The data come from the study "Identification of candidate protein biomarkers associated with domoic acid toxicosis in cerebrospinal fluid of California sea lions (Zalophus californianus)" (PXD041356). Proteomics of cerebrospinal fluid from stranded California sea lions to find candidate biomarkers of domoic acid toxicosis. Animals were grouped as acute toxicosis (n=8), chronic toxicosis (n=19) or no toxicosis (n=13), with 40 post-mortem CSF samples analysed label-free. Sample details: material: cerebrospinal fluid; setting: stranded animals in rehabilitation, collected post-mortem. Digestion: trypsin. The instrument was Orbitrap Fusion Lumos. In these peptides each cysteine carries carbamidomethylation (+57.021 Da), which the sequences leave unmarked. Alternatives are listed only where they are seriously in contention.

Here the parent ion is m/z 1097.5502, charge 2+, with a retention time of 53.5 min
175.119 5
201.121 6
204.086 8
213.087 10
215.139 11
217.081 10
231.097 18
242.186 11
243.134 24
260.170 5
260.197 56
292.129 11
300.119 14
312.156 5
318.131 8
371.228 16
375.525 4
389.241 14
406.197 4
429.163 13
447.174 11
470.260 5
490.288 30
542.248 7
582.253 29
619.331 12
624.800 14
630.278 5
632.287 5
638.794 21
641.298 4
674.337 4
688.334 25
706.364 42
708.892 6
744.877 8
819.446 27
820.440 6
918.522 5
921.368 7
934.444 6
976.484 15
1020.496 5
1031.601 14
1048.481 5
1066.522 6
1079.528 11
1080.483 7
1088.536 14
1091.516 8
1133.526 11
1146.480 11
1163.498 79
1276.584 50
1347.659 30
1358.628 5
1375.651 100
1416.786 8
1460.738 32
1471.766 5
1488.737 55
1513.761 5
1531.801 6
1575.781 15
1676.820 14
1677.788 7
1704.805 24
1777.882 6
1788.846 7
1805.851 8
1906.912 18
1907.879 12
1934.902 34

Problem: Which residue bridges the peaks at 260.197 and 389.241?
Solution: Taking the difference yields 129.044, in agreement with glutamate (E), residue mass 129.043.

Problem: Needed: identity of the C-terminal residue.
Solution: Lysine (K).

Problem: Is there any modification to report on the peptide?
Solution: Negative.

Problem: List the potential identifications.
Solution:
  IEYQEDRNDLVISETELK [99%]

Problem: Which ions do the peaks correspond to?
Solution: 213.087: int ET-H2O, 215.139: a2+, 217.081: int SE, 231.097: int ET, 242.186: y2-H2O+, 243.134: b2+, 260.197: y2+, 292.129: int YQ, 300.119: int SET-H2O, 318.131: int SET, 371.228: y3-H2O+, 389.241: y3+, 406.197: b3+, 447.174: int SETE, 490.288: y4+, 582.253: b9++, 619.331: y5+, 630.278: b10-NH3++, 638.794: b10++, 688.334: b11++, 706.364: y6+, 708.892: y12++, 744.877: b12++, 819.446: y7+, 918.522: y8+, 934.444: b7+, 976.484: y16++, 1031.601: y9+, 1048.481: b8+, 1088.536: precursor-H2O++, 1146.480: b9-NH3+, 1163.498: b9+, 1276.584: b10+, 1347.659: a11+, 1358.628: b11-NH3+, 1375.651: b11+, 1416.786: y12+, 1460.738: a12+, 1488.737: b12+, 1531.801: y13+, 1575.781: b13+, 1676.820: a14+, 1704.805: b14+, 1788.846: b15-NH3+, 1805.851: b15+, 1906.912: a16+, 1934.902: b16+

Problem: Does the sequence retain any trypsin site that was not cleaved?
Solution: Missed after R7; count 1.

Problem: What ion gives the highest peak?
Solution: The identity of the m/z 1375.651 peak is b11+: the first 11 residues (IEYQEDRNDLV), charge 1+.